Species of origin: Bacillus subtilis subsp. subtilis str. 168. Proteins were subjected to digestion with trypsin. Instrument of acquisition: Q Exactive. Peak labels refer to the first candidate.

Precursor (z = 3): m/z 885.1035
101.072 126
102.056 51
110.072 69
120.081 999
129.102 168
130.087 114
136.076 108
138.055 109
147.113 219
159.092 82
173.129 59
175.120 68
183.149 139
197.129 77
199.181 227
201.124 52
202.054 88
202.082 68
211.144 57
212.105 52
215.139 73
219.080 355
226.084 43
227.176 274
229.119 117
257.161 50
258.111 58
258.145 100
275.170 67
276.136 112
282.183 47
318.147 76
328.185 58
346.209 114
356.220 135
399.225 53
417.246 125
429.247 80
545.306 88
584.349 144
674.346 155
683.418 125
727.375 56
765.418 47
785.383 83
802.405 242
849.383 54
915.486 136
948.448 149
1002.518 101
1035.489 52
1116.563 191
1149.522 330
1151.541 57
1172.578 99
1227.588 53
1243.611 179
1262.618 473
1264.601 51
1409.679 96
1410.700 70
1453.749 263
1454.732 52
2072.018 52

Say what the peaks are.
[(101.07, "Q immonium"), (102.06, "E immonium"), (110.07, "H immonium"), (120.08, "F immonium"), (129.10, "y1-H2O"), (130.09, "y1-NH3"), (147.11, "y1"), (159.09, "W immonium"), (173.13, "int. SL-CO"), (197.13, "a2"), (201.12, "int. SL"), (202.08, "int. SN"), (229.12, "int. LD"), (257.16, "y2-H2O"), (258.15, "y2-NH3"), (275.17, "y2"), (276.14, "int. FQ"), (346.21, "y3"), (417.25, "y4"), (545.31, "y5"), (674.35, "y6"), (785.38, "y7-NH3"), (802.41, "y7"), (849.38, "b7"), (915.49, "y8"), (948.45, "b8"), (1002.52, "y9"), (1035.49, "b9"), (1116.56, "y10"), (1149.52, "b10"), (1227.59, "y11-NH3"), (1262.62, "b11"), (1409.68, "b12")]

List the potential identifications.
[Gln->pyro-Glu]-QLDSVWHVSNLFQNSLQEQAAQK, probability 99%

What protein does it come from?
Acetylornithine aminotransferase (argD, P36839), residues 57 to 79.

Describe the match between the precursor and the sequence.
The calculated m/z comes out at 885.1050, for an error of -1.7 ppm.

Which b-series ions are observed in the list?
b7, b8, b9, b10, b11 and b12.